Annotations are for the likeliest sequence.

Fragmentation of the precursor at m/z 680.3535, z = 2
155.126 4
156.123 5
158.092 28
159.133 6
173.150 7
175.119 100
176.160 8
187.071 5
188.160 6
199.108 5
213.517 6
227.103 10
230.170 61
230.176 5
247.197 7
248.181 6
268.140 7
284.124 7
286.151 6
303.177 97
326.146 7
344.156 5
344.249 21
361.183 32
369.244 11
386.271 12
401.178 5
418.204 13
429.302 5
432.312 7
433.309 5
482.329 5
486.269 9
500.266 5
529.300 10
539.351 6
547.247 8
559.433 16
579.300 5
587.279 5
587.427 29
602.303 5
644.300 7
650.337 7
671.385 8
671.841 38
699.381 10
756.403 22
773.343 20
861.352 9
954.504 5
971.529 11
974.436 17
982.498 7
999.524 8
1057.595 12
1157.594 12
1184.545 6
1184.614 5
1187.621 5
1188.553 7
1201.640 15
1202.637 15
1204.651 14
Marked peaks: 158.092 -> y1-NH3, 175.119 -> y1, 230.170 -> cleaved tag, 284.124 -> int(GPE), 286.151 -> y2-H2O, 344.156 -> y3-NH3, 361.183 -> y3, 386.271 -> b1, 482.329 -> b2-NH3, 500.266 -> b7++, 539.351 -> b3-NH3, 587.279 -> y5, 644.300 -> y6, 671.841 -> prec-NH3++, 699.381 -> b4-NH3, 756.403 -> b5-NH3, 861.352 -> y8, 971.529 -> a7, 974.436 -> y9, 982.498 -> b7-NH3, 999.524 -> b7
Peptide: [TMT6plex]-RLGC[Carbamidomethyl]GPEGER - firm, 99%
Mass error: -0.2 ppm; Explained intensity: 46%; Bonds covered: 6 of 9; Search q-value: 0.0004; Measured neutral mass: 1358.692 Da; Order taken from the database: G3-C4, P6-E7, G8-E9
Likely interfering peptide: [TMT6plex]-K[TMT6plex]PEEDGAR (2+), giving 303.177 -> y3, 418.204 -> y4, 547.247 -> y5, 773.343 -> y7, 1057.595 -> b5

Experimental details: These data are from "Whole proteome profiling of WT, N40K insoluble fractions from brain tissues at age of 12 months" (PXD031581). The biological material was derived from Mus musculus. Sample details: run type: fraction series; material: hippocampus; time: 12 months of age; extract: RIPA-insoluble fraction (8 M urea, 2% SDS); tmt mix: wild type and N40K transgenic; fraction: 33. Proteins were cut into peptides with trypsin. Setup: Q Exactive HF, HCD.